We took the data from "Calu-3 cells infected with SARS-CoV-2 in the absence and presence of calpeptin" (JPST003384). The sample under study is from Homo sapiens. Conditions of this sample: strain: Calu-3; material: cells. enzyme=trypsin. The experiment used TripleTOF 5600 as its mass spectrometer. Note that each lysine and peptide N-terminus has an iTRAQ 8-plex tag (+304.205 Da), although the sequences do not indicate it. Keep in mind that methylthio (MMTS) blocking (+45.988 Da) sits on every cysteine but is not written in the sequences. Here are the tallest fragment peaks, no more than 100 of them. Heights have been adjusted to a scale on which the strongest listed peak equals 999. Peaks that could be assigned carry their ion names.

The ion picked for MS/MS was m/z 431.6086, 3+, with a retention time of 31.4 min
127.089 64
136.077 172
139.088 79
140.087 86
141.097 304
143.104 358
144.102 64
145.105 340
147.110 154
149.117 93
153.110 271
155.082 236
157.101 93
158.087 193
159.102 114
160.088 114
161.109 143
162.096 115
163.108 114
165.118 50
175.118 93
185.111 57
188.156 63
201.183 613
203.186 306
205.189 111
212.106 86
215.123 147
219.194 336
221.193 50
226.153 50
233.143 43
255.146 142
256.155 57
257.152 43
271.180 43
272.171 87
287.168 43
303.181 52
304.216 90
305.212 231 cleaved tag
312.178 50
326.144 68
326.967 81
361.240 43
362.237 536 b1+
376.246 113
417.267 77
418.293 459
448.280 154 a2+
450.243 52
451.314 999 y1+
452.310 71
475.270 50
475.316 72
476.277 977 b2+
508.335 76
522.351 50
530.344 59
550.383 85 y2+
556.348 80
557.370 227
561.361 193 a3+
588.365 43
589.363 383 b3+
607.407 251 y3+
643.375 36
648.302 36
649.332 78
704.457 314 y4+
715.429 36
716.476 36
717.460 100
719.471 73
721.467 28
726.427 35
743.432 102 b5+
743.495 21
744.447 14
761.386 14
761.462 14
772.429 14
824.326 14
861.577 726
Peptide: GNLPGVK - confident, 98%
Error: -2.6 ppm
Organism: Homo sapiens
Order taken from the database: none